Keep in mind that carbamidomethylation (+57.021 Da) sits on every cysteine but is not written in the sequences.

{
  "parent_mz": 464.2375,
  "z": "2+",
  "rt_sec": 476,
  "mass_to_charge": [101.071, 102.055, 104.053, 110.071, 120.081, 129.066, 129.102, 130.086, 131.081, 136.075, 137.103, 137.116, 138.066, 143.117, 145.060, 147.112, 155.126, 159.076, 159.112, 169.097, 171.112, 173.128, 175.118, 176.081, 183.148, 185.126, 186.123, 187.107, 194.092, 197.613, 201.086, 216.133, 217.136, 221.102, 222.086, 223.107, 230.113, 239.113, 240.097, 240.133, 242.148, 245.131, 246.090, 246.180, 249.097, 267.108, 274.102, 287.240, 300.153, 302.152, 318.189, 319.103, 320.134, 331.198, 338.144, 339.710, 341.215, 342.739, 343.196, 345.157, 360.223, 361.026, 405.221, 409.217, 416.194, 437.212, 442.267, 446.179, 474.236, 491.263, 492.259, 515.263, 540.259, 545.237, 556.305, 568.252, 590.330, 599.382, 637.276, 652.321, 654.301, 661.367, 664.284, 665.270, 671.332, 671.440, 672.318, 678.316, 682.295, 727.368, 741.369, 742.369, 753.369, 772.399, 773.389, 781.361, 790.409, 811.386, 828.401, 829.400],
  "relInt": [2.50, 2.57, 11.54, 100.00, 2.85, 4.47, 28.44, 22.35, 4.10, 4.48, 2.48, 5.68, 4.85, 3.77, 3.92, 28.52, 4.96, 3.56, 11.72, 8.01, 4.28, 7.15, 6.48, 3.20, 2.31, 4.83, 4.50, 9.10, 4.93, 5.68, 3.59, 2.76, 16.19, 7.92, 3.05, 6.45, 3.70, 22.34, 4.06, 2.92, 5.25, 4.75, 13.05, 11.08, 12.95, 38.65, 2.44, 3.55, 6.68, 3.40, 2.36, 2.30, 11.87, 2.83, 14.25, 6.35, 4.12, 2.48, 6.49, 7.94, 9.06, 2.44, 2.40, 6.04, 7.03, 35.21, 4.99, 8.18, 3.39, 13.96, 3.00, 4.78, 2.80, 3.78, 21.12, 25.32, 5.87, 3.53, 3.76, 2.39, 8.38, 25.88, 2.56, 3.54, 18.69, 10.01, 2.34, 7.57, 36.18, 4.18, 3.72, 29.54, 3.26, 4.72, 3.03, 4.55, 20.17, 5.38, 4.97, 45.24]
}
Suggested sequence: HEAVMNVK (prob. 99%)
Mods: none
Molecular formula: C39H66N12O12S
Monoisotopic mass: 926.4644 Da
Mass error: -4.2 ppm
Share of listed intensity explained: 60%
Source protein: E3 ubiquitin-protein ligase RNF8 (RNF8, O76064)
Position in protein: 267-274
Annotation:
102.055 → imm. E
104.053 → imm. M
110.071 → imm. H
129.102 → y1-H2O
130.086 → y1-NH3
143.117 → AV-CO internal
147.112 → y1
171.112 → AV internal
201.086 → EA internal
239.113 → a2
246.090 → MN internal
246.180 → y2
249.097 → b2-H2O
267.108 → b2
300.153 → EAV internal
302.152 → AVM internal
320.134 → b3-H2O
338.144 → b3
343.196 → y3-NH3
345.157 → VMN internal
360.223 → y3
409.217 → a4
416.194 → AVMN internal
437.212 → b4
474.236 → y4-NH3
491.263 → y4
540.259 → a5
568.252 → b5
590.330 → y5
654.301 → a6
661.367 → y6
664.284 → b6-H2O
665.270 → b6-NH3
682.295 → b6
753.369 → a7
772.399 → y7-H2O
773.389 → y7-NH3
781.361 → b7
790.409 → y7

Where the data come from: The sample material stems from Homo sapiens. Experimental condition: strain: HEK293; material: cells; extract: total proteome; method: SILAC labelling; fraction: 13. The digest was prepared with trypsin. Fragmentation by HCD.